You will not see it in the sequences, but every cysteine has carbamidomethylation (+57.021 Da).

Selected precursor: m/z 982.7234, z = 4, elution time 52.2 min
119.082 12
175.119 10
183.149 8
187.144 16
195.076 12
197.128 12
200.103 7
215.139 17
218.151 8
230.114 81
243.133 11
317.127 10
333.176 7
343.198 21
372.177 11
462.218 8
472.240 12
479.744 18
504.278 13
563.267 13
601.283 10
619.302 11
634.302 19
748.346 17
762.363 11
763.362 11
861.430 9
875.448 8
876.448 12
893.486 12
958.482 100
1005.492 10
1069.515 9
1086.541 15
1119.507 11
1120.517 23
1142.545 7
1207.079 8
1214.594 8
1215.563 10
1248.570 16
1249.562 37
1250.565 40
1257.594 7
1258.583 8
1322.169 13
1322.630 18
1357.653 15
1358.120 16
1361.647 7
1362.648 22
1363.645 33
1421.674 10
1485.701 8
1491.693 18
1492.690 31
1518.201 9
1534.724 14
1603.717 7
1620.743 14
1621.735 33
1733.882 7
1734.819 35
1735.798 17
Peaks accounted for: y8 958.482 | y21-NH3 2+ 1249.562 | y8 2+ 479.744 | y6 748.346 | b2 215.139 | a2 187.144 | y9 1086.541 | b24 2+ 1357.653 | y4 504.278 | b9-NH3 876.448 | b9 893.486 | b2-H2O 197.128 | y5 619.302 | y5-H2O 601.283 | b25 2+ 1421.674 | y1 175.119 | y7 861.430 | y25 2+ 1518.201 | y9-NH3 1069.515 | b26 2+ 1485.701 | y10 1214.594 | b21 2+ 1207.079 | b20 2+ 1142.545 | b22 2+ 1257.594
Potential peptides:
1) LTASQALAHPFFEPFRDPEEETEAQQPLEDSLER, probability 90%
PTMs: none
Molecular formula: C173H259N45O60
Monoisotopic mass: 3926.8599 Da
Mass error: +1.2 ppm
Order taken from the database: L1-T2, A3-H9, P10-E20, E23-A24, S31-E33
Probable co-eluting peptide: TQLEELEDELQATEDAK (2+), giving y2 218.151 | b2 230.114 | y3 333.176 | b3 343.198 | y4 462.218 | b4 472.240 | y5 563.267 | y6 634.302 | y7 762.363 | y8 875.448 | y12 1361.647

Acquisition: Material from Bos taurus was analysed. Conditions of this sample: strain: Holstein; material: rumen epithelium. Digestion of the proteins employed trypsin. The peptide ions were fragmented by HCD; the mass spectrometer was Q Exactive HF.